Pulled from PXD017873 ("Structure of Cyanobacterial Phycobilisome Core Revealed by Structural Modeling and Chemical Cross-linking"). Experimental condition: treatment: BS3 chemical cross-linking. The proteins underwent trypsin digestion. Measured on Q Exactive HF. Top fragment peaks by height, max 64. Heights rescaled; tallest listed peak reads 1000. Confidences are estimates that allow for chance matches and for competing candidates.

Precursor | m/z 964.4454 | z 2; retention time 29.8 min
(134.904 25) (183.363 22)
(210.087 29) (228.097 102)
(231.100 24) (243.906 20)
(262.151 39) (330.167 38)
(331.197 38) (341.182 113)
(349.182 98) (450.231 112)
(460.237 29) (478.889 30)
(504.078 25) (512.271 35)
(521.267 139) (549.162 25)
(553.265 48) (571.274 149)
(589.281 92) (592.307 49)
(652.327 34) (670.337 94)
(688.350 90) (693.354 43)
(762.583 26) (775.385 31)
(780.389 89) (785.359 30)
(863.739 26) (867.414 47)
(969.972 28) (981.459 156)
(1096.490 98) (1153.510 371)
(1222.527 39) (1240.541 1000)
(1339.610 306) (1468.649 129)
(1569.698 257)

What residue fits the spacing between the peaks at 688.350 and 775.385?
Spacing 87.035 -> serine (S), residue mass 87.032.

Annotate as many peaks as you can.
262.151: y(2), 349.182: y(3), 450.231: y(4), 521.267: y(5), 592.307: y(6), 693.354: y(7), 780.389: y(8), 867.414: y(9), 981.459: y(10), 1096.490: y(11), 1153.510: y(12), 1240.541: y(13), 1339.610: y(14), 1468.649: y(15), 1569.698: y(16), 785.359: y(16)++, 460.237: b(5), 589.281: b(6), 688.350: b(7), 775.385: b(8), 1222.527: y(13)-H2O, 228.097: b(3)-H2O, 341.182: b(4)-H2O, 571.274: b(6)-H2O, 670.337: b(7)-H2O, 330.167: internal TEV

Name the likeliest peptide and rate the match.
{"ASSITEVSGDNSSTAATSSR": "99%"}

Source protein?
GumB protein (gumB, P73198), residues 273 to 292.